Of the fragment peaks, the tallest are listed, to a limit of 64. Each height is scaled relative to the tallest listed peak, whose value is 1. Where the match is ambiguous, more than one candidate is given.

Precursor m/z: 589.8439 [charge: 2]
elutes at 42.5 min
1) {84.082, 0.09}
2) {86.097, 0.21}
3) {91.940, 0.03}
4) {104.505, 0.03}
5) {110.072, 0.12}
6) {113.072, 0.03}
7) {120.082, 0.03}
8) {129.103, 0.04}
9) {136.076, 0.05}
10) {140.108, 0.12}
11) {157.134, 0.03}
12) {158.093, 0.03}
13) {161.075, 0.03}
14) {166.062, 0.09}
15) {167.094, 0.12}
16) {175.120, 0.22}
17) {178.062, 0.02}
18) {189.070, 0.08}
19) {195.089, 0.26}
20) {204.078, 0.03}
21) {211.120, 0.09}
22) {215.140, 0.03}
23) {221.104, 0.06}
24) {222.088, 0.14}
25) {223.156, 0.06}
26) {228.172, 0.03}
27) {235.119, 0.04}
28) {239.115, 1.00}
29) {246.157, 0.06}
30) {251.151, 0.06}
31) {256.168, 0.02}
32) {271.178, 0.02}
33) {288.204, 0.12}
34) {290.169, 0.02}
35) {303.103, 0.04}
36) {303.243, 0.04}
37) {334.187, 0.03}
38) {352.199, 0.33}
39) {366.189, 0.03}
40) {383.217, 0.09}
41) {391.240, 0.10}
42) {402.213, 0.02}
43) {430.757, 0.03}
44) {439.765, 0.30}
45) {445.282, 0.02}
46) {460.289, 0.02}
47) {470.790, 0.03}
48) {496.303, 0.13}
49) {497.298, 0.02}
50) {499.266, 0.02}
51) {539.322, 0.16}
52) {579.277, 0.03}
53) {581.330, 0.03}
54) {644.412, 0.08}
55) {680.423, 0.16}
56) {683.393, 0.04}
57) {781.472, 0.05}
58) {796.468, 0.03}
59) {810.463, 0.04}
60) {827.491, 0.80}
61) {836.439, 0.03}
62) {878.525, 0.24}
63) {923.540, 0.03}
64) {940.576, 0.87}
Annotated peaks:
175.12  y1
246.16  y2
383.22  y3
496.30  y4
680.42  y5
827.49  y6
940.58  y7
470.79  y7^2
539.32  y8^2
239.12  b2
352.20  b3
499.27  b4
683.39  b5
796.47  b6
158.09  y1-17
366.19  y3-17
810.46  y6-17
221.10  b2-18
334.19  b3-18
211.12  a2
581.33  precursor-17^2
223.16  internal HI-28
251.15  internal HI
445.28  internal IFK[+56.0262]
86.10  L/I immonium
110.07  H immonium
120.08  F immonium
Leading candidate: THIFK[+56.0262]IHAR, 0.90
Molecular formula: C55H87N17O12
Explained intensity: 65%
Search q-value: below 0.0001
Protein: 26S proteasome regulatory subunit 7 (PSMC2, P35998)
Species: Homo sapiens
Order not fixed by the main ion series: none

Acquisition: Organism(s): Homo sapiens. Recorded for this sample: strain: U2OS; material: cells (histone gel bands from total extract). Protease for the digest: trypsin. Peptides were fragmented with HCD and the spectra were recorded on Q Exactive HF.